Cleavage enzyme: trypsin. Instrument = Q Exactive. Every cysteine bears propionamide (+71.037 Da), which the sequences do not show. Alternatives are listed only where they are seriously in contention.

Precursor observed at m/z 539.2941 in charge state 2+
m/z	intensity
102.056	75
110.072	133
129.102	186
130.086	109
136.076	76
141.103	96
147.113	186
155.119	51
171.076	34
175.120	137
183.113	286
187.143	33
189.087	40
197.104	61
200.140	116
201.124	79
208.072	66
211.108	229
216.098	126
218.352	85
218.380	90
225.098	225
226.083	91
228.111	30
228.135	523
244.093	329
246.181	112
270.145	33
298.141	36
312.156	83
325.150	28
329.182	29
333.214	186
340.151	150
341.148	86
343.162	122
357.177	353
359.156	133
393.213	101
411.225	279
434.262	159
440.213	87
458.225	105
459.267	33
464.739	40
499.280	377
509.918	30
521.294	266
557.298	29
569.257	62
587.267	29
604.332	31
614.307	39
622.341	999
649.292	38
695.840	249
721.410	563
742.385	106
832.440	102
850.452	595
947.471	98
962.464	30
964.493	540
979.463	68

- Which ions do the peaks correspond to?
  147.113: y1, 246.181: y2, 333.214: y3, 434.262: y4, 521.294: y5, 622.341: y6, 721.410: y7, 850.452: y8, 964.493: y9, 228.135: b2, 357.177: b3, 557.298: b5, 129.102: y1-H2O, 130.086: y1-NH3, 604.332: y6-H2O, 832.440: y8-H2O, 947.471: y9-NH3, 211.108: b2-NH3, 340.151: b3-NH3, 200.140: a2, 329.182: a3, 171.076: int. TS-H2O, 183.113: int. VT-H2O, 189.087: int. TS, 201.124: int. VT, 216.098: int. NE-CO, 226.083: int. NE-H2O, 244.093: int. NE, 325.150: int. NEV-H2O, 343.162: int. NEV, 102.056: imm(E)

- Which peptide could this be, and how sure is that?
  * INEVTSTSVK (firm)

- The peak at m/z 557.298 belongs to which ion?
  At m/z 557.298: b5, corresponding to the first 5 residues (INEVT), charge 1+.

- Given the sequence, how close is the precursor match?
  Using the theoretical m/z of 539.2930, one obtains an error of +2.1 ppm.